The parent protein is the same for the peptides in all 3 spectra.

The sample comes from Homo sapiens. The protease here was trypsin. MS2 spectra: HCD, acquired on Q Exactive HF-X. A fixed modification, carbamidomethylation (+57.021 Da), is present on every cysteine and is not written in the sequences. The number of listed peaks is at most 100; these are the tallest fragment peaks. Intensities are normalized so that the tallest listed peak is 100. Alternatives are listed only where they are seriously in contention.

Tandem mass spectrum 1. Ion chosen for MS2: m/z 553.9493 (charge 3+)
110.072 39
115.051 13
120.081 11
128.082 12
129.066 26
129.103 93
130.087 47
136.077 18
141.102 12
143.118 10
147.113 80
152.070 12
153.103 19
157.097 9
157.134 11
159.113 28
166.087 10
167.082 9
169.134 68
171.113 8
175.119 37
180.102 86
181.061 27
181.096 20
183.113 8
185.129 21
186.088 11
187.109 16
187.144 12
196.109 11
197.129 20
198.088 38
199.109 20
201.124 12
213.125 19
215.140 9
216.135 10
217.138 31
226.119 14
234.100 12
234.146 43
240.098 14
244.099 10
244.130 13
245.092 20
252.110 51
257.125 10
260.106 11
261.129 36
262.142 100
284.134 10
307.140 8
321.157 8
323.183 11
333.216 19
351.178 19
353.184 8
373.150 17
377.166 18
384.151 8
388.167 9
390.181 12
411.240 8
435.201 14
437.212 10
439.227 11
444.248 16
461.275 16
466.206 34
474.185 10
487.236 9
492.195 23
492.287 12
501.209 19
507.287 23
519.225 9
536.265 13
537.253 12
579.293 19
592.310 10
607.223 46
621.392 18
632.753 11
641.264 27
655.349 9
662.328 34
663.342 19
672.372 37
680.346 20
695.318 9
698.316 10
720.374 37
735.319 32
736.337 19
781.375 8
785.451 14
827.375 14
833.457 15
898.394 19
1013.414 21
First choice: GGHVDLTM[Oxidation]LGAMQVSK, probability 0.99
Matched peaks: 147.113 is y1 +K, 234.146 is y2 +S, 333.216 is y3 +V, 461.275 is y4 +Q, 592.310 is y5 +M, 663.342 is y6 +A, 720.374 is y7 +G, 833.457 is y8 +L, 115.051 is b2 +GG, 252.110 is b3 +H, 351.178 is b4 +V, 466.206 is b5 +D, 579.293 is b6 +L, 680.346 is b7 +T, 827.375 is b8 +M[Oxidation], 129.103 is y1-H2O, 130.087 is y1-NH3, 216.135 is y2-H2O, 444.248 is y4-NH3, 234.100 is b3-H2O, 662.328 is b7-H2O, 323.183 is a4, 260.106 is int GAM, 388.167 is int GAMQ, 110.072 is H immonium

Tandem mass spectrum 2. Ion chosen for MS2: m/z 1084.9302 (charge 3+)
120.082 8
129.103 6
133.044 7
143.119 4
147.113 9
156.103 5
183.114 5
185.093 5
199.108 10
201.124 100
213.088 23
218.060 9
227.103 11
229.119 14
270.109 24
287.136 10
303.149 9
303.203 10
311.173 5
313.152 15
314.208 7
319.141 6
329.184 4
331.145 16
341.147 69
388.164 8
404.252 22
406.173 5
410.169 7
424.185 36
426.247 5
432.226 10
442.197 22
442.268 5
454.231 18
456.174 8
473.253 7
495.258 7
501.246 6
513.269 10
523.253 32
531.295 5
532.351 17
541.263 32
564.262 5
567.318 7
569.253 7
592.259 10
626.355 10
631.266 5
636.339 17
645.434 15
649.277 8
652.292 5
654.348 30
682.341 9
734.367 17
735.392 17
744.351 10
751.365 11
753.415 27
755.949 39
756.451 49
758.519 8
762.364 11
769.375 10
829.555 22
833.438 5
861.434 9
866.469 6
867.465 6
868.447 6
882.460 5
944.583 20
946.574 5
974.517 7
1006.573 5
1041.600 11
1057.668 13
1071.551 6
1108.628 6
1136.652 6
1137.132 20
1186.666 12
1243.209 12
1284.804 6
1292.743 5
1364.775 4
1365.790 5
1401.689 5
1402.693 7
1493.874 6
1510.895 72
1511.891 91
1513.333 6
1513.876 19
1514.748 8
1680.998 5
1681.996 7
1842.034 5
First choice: DIPDGATVLVGGFGLCGIPENLIDALLKTGVK, probability 0.99
Matched peaks: 147.113 is y1 +K, 303.203 is y3 +GV, 404.252 is y4 +T, 532.351 is y5 +K, 645.434 is y6 +L, 758.519 is y7 +L, 829.555 is y8 +A, 944.583 is y9 +D, 1057.668 is y10 +I, 1284.804 is y12 +NL, 1510.895 is y14 +PE, 755.949 is y14++, 1680.998 is y16 +GI, 229.119 is b2 +DI, 569.253 is b6, 769.375 is b8 +TV, 882.460 is b9 +L, 129.103 is y1-H2O, 1493.874 is y14-NH3, 652.292 is b7-H2O, 751.365 is b8-H2O, 201.124 is a2, 541.263 is a6, 270.109 is int PDG, 314.208 is int TVL, 319.141 is int GGFG, 329.184 is int GATV, 331.145 is int GLC, 341.147 is int PEN, 388.164 is int GLCG, 442.197 is int PDGAT, 454.231 is int IPEN, 567.318 is int PENLI, 682.341 is int PENLID, 120.082 is F immonium, 133.044 is C(cam) immonium, 756.451 is y14++ iso1, 1511.891 is y14 iso1, 1681.996 is y16 iso1

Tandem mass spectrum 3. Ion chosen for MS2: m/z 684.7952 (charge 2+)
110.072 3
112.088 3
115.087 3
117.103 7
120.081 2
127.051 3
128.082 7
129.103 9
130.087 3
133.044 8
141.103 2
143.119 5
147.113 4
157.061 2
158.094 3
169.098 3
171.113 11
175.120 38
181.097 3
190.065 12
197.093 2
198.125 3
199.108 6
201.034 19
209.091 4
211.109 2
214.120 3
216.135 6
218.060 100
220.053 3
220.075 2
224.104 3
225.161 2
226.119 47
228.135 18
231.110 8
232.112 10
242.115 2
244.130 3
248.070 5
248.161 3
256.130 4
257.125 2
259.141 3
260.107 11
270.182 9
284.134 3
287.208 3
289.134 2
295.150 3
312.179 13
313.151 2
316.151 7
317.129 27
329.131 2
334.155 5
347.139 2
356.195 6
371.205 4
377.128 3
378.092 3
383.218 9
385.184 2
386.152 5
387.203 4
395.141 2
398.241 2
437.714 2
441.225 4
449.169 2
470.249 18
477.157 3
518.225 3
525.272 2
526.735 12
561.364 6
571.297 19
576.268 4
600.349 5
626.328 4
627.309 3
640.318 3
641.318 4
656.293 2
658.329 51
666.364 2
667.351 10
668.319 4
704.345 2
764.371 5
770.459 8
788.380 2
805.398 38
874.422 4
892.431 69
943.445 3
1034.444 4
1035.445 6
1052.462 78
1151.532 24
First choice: GCVCSFSTSAHR, probability 0.99
Matched peaks: 175.120 is y1 +R, 312.179 is y2 +H, 383.218 is y3 +A, 470.249 is y4 +S, 571.297 is y5 +T, 658.329 is y6 +S, 805.398 is y7 +F, 892.431 is y8 +S, 1052.462 is y9 +C, 526.735 is y9++, 1151.532 is y10 +V, 576.268 is y10++, 218.060 is b2 +GC, 317.129 is b3 +V, 477.157 is b4 +C, 158.094 is y1-NH3, 295.150 is y2-NH3, 640.318 is y6-H2O, 874.422 is y8-H2O, 437.714 is y8-H2O++, 1034.444 is y9-H2O, 518.225 is y9-NH3++, 190.065 is a2, 289.134 is a3, 449.169 is a4, 220.075 is int CS-CO, 232.112 is int CV-CO, 248.070 is int CS, 260.107 is int CV, 329.131 is int VCS-H2O, 347.139 is int VCS, 377.128 is int CSF-H2O, 395.141 is int CSF, 110.072 is H immonium, 112.088 is R-NH3 immonium, 120.081 is F immonium, 133.044 is C(cam) immonium

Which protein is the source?
Succinyl-CoA:3-ketoacid coenzyme A transferase 1, mitochondrial (OXCT1, P55809).

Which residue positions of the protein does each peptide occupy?
GCVCSFSTSAHR (27-38), DIPDGATVLVGGFGLCGIPENLIDALLKTGVK (52-83), GGHVDLTMLGAMQVSK (391-406).

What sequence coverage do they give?
60/520 residues (12%).